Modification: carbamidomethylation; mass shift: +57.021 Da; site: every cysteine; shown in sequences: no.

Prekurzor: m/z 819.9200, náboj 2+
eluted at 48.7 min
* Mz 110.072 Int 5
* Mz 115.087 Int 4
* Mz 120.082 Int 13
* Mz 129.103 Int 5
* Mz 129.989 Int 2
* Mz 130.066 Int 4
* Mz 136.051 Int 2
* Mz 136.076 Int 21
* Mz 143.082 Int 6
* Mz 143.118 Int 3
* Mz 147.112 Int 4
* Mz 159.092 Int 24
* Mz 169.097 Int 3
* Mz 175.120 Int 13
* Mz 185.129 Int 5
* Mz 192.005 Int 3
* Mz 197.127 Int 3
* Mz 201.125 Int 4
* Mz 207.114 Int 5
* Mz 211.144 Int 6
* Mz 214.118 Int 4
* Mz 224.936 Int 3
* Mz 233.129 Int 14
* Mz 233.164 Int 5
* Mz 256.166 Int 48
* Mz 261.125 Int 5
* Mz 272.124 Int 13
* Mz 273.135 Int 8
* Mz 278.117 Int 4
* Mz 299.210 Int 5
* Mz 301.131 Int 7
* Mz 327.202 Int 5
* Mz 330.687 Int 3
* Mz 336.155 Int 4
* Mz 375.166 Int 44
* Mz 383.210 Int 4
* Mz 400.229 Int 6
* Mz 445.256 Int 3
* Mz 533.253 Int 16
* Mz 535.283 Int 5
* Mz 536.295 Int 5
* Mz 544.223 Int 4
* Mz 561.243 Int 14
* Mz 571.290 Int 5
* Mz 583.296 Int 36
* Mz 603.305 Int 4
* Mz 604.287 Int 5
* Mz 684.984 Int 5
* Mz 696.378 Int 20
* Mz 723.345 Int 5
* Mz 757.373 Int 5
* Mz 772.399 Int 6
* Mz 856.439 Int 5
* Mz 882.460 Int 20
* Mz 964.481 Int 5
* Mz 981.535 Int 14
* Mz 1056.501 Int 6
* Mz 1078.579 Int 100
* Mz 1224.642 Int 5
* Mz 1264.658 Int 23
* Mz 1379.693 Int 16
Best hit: PYNWPVWLGVHDR - highly likely
Elemental formula: C79H107N21O18; Theoretical neutral mass: 1637.8103 Da; Mass error: +9.2 ppm; Protein match: C-type lectin domain family 11 member A (CLEC11A, Q9Y240); Residues: 233-245
Peak identities: 175.120 = y1; 583.296 = y5; 696.378 = y6; 882.460 = y7; 981.535 = y8; 1078.579 = y9; 1264.658 = y10; 261.125 = b2; 375.166 = b3; 561.243 = b4; 757.373 = b6; 544.223 = b4-NH3; 233.129 = a2; 533.253 = a4; 197.127 = int. PV; 273.135 = int. NW-CO; 301.131 = int. NW; 383.210 = int. WPV; 110.072 = immonium H; 136.076 = immonium Y; 159.092 = immonium W

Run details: The sample comes from Homo sapiens. The fragments were produced by HCD.